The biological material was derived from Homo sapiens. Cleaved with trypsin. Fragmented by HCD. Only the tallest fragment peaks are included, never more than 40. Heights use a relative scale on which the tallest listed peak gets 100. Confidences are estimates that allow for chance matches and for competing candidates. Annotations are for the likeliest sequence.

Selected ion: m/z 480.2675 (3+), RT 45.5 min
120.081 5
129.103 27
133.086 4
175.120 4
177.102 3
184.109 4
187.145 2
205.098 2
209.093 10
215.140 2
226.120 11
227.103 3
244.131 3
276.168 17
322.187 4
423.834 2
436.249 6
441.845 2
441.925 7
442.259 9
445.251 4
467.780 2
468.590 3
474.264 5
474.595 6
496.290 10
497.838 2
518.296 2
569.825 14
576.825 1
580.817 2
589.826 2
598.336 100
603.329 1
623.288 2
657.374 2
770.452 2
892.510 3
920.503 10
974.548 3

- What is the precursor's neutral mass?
  1437.781 Da, obtained as 3 × (m/z − 1.00728).

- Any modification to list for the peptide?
  No reportable modification.

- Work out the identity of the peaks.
  120.081: immonium F, 175.120: y1+, 177.102: int(GF-CO), 205.098: int(GF), 226.120: b2-H2O+, 227.103: b2-NH3+, 244.131: b2+, 276.168: y2+, 441.925: y11+++, 442.259: y11+++ isotope, 467.780: y7++, 474.264: p-H2O+++, 474.595: p-NH3+++, 496.290: y8++, 518.296: y4+, 569.825: y9++, 589.826: y10-NH3++, 598.336: y10++, 657.374: y5-NH3+, 770.452: y6-NH3+, 974.548: y8-NH3+

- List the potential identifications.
  DKGFGFIRLETR
Confidence in the match: 0.99